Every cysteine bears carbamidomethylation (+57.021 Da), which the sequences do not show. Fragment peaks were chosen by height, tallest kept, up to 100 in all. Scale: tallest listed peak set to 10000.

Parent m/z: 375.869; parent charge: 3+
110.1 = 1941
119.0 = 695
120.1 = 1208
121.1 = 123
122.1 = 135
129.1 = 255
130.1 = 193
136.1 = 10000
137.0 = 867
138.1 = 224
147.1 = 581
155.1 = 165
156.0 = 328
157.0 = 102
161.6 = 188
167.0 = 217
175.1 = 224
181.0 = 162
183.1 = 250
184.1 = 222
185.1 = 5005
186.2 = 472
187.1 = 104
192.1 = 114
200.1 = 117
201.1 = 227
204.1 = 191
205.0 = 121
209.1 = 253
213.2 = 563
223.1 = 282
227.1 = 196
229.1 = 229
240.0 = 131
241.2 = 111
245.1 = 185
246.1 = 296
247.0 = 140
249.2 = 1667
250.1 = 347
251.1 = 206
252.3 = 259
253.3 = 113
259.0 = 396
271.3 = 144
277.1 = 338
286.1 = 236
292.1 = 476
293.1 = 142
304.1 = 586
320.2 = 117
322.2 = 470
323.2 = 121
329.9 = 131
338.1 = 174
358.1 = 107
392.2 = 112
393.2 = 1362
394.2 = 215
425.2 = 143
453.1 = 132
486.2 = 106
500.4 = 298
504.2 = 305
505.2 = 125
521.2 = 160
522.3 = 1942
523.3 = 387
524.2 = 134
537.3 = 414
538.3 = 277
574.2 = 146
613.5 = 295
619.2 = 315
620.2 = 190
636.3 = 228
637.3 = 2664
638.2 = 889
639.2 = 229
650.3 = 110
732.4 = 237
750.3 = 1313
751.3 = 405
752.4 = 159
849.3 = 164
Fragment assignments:
mz,ion
110.1,Imm-H
136.1,Imm-Y
185.1,y1
249.2,a2
277.1,b2
304.1,y2-H2O
322.2,y2
393.2,y3
394.2,y3 isotope
504.2,y4-H2O
505.2,y4-H2O isotope
522.3,y4
523.3,y4 isotope
637.3,y5
638.2,y5 isotope
732.4,y6-H2O
750.3,y6
751.3,y6 isotope
Candidate: YLVIDEAHR(+10.01)
Confidence in the match: 0.99
Not ruled out: none in contention
Modified residues: a heavy SILAC label on R9
Elemental formula: C44[13C]6H78N10[15N]4O15
Precursor neutral mass: 1124.585 Da

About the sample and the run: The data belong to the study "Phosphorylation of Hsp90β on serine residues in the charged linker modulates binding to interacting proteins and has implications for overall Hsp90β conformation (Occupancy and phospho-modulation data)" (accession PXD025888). The biological source of the sample is Homo sapiens. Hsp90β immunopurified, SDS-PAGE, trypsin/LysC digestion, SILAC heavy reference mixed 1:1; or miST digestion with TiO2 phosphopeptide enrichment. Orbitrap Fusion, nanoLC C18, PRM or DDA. The measurements were made on Orbitrap Fusion. MS2 resolution: low (0.5 m/z tolerance).